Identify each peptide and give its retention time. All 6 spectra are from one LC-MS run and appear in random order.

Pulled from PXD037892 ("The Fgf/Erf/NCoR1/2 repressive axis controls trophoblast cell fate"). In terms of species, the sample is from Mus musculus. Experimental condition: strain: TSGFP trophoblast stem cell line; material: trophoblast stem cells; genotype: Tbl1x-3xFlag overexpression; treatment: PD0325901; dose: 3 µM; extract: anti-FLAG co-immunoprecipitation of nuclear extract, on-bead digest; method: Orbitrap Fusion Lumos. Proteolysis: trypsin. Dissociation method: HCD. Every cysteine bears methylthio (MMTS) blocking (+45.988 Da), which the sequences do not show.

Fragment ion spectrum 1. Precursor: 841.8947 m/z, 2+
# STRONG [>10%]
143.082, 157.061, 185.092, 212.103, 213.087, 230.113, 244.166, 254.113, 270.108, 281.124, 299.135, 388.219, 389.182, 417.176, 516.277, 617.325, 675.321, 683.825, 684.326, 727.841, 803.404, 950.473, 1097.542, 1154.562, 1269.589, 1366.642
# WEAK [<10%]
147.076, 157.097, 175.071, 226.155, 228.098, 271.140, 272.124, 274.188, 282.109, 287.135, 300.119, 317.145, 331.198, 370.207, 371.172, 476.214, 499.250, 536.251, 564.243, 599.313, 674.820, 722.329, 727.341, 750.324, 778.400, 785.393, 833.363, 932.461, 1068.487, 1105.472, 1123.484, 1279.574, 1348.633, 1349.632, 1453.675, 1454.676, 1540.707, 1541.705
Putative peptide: AASSPDGFFWTQGSPK [99%]
Interpreted peaks:
  244.166 y2
  331.198 y3
  388.219 y4
  516.277 y5
  617.325 y6
  803.404 y7
  950.473 y8
  1097.542 y9
  1154.562 y10
  1269.589 y11
  1366.642 y12
  683.825 y12++
  1453.675 y13
  727.341 y13++
  1540.707 y14
  143.082 b2
  230.113 b3
  317.145 b4
  226.155 y2-H2O
  370.207 y4-H2O
  499.250 y5-NH3
  599.313 y6-H2O
  785.393 y7-H2O
  932.461 y8-H2O
  1348.633 y12-H2O
  674.820 y12-H2O++
  212.103 b3-H2O
  299.135 b4-H2O
  147.076 int SS-CO
  157.061 int SS-H2O
  157.097 int SP-CO
  175.071 int SS
  185.092 int SP
  213.087 int PD
  254.113 int SSP-H2O
  270.108 int PDG
  272.124 int SSP
  282.109 int SPD-H2O
  287.135 int TQG
  300.119 int SPD
  417.176 int PDGF
  564.243 int PDGFF
  750.324 int PDGFFW
  675.321 y12-H2O++ M+1
  684.326 y12++ M+1
  727.841 y13++ M+1
  1349.632 y12-H2O M+1
  1454.676 y13 M+1
  1541.705 y14 M+1
Eluted at 124.8 min

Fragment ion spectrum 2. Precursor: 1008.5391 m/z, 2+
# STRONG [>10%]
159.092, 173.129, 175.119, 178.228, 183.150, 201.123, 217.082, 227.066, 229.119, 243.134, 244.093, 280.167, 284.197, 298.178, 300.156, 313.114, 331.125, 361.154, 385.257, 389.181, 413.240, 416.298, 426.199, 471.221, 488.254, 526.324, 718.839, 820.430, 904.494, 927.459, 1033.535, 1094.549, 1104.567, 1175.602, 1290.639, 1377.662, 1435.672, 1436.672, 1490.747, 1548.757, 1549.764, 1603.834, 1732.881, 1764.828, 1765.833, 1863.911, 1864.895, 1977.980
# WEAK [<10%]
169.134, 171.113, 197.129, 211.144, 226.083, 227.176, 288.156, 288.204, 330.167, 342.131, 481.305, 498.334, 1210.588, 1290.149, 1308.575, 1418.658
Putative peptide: GLIEIISN(+0.98)AAEYENIPIR [99%]
Interpreted peaks:
  175.119 y1
  288.204 y2
  385.257 y3
  498.334 y4
  904.494 y7
  1033.535 y8
  1104.567 y9
  1175.602 y10
  1290.639 y11
  1377.662 y12
  1490.747 y13
  1603.834 y14
  1732.881 y15
  171.113 b2
  284.197 b3
  413.240 b4
  526.324 b5
Eluted at 167.4 min

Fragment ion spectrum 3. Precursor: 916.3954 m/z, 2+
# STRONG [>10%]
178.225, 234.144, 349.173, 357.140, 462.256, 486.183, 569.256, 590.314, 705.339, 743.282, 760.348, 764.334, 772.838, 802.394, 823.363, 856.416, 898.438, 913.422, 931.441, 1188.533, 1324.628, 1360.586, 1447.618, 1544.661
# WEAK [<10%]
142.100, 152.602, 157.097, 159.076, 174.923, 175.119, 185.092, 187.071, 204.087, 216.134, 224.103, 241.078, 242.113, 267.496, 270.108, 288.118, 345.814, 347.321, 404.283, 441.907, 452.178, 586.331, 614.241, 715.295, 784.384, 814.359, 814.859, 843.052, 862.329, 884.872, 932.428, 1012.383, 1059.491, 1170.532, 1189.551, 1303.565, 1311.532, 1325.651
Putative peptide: ADTPSGDEQEPN(+0.98)GALDSK [99%]
Interpreted peaks:
  234.144 y2
  349.173 y3
  462.256 y4
  590.314 y6
  705.339 y7
  802.394 y8
  931.441 y9
  1059.491 y10
  1188.533 y11
  1303.565 y12
  1360.586 y13
  1447.618 y14
  1544.661 y15
  772.838 y15++
  823.363 y16++
  187.071 b2
  288.118 b3
  216.134 y2-H2O
  784.384 y8-H2O
  913.422 y9-H2O
  1170.532 y11-H2O
  814.359 y16-H2O++
  270.108 b3-H2O
  1012.383 b10-H2O
  159.076 a2
  157.097 int PS-CO
  185.092 int PS
  224.103 int PSG-H2O
  242.113 int PSG
  357.140 int PSGD
  486.183 int PSGDE
  569.256 int PN(+0.98)GALD
  614.241 int PSGDEQ
  814.859 y16-H2O++ M+1
Eluted at 61.5 min

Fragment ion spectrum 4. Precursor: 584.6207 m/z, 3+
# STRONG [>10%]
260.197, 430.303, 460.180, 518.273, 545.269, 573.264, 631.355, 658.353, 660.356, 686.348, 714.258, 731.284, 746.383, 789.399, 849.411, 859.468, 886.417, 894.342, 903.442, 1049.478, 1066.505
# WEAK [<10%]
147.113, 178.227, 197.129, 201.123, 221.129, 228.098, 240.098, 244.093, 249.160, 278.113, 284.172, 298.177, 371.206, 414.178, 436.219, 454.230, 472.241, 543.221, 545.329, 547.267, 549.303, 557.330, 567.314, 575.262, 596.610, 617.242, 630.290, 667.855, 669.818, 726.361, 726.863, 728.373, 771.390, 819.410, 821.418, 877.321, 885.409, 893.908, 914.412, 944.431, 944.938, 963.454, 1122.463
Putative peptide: RGPCIIYNEDN(+0.98)GIIK [99%]
Interpreted peaks:
  147.113 y1
  260.197 y2
  430.303 y4
  545.329 y5
  660.356 y6
  789.399 y7
  903.442 y8
  1066.505 y9
  460.180 b4
  573.264 b5
  686.348 b6
  849.411 b7
  963.454 b8
  771.390 y7-H2O
  886.417 y8-NH3
  1049.478 y9-NH3
  545.269 a5
  658.353 a6
  821.418 a7
  244.093 int NE
  278.113 int YN
Eluted at 113.9 min

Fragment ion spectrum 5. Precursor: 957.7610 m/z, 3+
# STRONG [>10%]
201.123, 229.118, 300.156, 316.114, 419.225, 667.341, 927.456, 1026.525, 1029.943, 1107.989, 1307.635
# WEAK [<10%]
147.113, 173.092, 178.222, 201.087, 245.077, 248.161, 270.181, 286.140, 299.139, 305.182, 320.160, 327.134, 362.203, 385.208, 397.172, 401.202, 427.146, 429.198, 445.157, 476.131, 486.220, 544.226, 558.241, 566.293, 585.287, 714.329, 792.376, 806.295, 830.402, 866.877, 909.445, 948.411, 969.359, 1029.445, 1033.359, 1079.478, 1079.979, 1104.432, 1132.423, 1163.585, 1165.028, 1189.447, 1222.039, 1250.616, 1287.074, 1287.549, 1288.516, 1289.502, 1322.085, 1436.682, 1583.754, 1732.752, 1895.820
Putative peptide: VEAEDLGVYYCFQ(+0.98)GSHVPYTFGGGTK [99%]
Interpreted peaks:
  147.113 y1
  248.161 y2
  305.182 y3
  362.203 y4
  419.225 y5
  566.293 y6
  667.341 y7
  830.402 y8
  927.456 y9
  1026.525 y10
  1163.585 y11
  1250.616 y12
  1307.635 y13
  1436.682 y14
  1583.754 y15
  792.376 y15++
  1732.752 y16
  866.877 y16++
  1895.820 y17
  948.411 y17++
  1029.943 y18++
  1079.478 y19++
  1107.989 y20++
  1222.039 y22++
  1322.085 y24++
  229.118 b2
  300.156 b3
  429.198 b4
  544.226 b5
  714.329 b7
  1288.516 b11
  173.092 y4-NH3++
  909.445 y9-H2O
  201.123 a2
  401.202 a4
  201.087 int EA
  245.077 int ED
  270.181 int LGV
  286.140 int DLG
  299.139 int YY-CO
  316.114 int AED
  320.160 int GVY
  327.134 int YY
  385.208 int DLGV
  445.157 int EAED
  476.131 int YYC
  1079.979 y19++ M+1
Eluted at 168.1 min

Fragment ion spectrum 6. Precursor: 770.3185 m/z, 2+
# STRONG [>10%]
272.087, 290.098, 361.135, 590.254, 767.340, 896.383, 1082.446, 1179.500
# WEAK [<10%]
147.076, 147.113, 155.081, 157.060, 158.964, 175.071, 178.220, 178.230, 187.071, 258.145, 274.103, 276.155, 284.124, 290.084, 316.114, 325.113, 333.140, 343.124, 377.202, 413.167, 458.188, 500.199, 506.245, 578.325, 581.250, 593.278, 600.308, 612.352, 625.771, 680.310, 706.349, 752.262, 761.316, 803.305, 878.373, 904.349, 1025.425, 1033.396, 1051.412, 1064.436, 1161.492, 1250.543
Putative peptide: SSDAPGEESSSETEK [99%]
Interpreted peaks:
  147.113 y1
  276.155 y2
  377.202 y3
  506.245 y4
  593.278 y5
  680.310 y6
  767.340 y7
  896.383 y8
  1025.425 y9
  1082.446 y10
  1179.500 y11
  590.254 y11++
  1250.543 y12
  625.771 y12++
  175.071 b2
  290.098 b3
  361.135 b4
  458.188 b5
  258.145 y2-H2O
  878.373 y8-H2O
  1064.436 y10-H2O
  1161.492 y11-H2O
  581.250 y11-H2O++
  157.060 b2-H2O
  272.087 b3-H2O
  343.124 b4-H2O
  147.076 a2
  333.140 a4
  761.316 precursor-H2O++
  155.081 int PG
  187.071 int DA
  274.103 int SDA
  284.124 int DAP
  316.114 int GEE
  413.167 int PGEE
  500.199 int PGEES
Eluted at 23.5 min